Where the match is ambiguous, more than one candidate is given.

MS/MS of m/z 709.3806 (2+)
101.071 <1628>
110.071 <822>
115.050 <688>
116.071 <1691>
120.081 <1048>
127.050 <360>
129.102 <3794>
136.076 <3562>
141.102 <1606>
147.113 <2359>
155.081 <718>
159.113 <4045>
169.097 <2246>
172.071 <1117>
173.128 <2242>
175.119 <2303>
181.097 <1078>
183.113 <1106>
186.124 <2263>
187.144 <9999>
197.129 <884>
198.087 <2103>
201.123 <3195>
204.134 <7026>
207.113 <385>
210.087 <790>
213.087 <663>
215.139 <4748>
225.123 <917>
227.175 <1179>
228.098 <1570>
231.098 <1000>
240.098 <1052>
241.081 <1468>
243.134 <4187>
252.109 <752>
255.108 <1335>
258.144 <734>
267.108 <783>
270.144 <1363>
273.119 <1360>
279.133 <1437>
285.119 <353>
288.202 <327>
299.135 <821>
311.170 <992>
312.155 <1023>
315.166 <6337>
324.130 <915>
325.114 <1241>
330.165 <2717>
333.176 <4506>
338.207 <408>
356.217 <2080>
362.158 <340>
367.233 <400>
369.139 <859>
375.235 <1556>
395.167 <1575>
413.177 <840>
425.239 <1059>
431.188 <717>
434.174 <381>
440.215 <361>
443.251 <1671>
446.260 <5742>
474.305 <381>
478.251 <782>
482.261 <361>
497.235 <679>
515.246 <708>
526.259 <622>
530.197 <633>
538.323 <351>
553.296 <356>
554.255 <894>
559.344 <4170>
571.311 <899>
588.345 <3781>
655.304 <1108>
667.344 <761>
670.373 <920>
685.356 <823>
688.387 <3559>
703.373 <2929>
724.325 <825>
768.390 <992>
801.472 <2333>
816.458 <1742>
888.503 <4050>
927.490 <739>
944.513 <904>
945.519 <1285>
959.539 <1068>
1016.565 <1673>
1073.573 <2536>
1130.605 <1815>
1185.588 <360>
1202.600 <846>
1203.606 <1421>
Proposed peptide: VSTGGGASLELLEGK
How sure: high
Modified residues: none; Formula: C60H104N16O23; Bonds covered: 12 of 14; Measured neutral mass: 1416.747 Da; Termini: one end was not made by the enzyme; Stretches of unproven order: V1-T3
Ions assigned: 129.102 -> y1-H2O+ | 147.113 -> y1+ | 159.113 -> a2+ | 169.097 -> b2-H2O+ | 172.071 -> internal GGG | 186.124 -> y2-H2O+ | 204.134 -> y2+ | 270.144 -> b3-H2O+ | 273.119 -> internal TGGG | 312.155 -> internal SLE-H2O | 315.166 -> y3-H2O+ | 330.165 -> internal SLE | 333.176 -> y3+ | 338.207 -> internal LEL-H2O | 356.217 -> internal LEL | 443.251 -> internal SLEL | 446.260 -> y4+ | 559.344 -> y5+ | 670.373 -> y6-H2O+ | 688.387 -> y6+ | 801.472 -> y7+ | 888.503 -> y8+ | 959.539 -> y9+ | 1016.565 -> y10+ | 1073.573 -> y11+ | 1130.605 -> y12+

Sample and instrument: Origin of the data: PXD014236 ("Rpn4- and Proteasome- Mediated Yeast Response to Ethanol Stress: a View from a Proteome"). The sample material stems from Saccharomyces cerevisiae. Recorded for this sample: medium: YPD. Digestion: trypsin. MS/MS acquired on Q Exactive HF.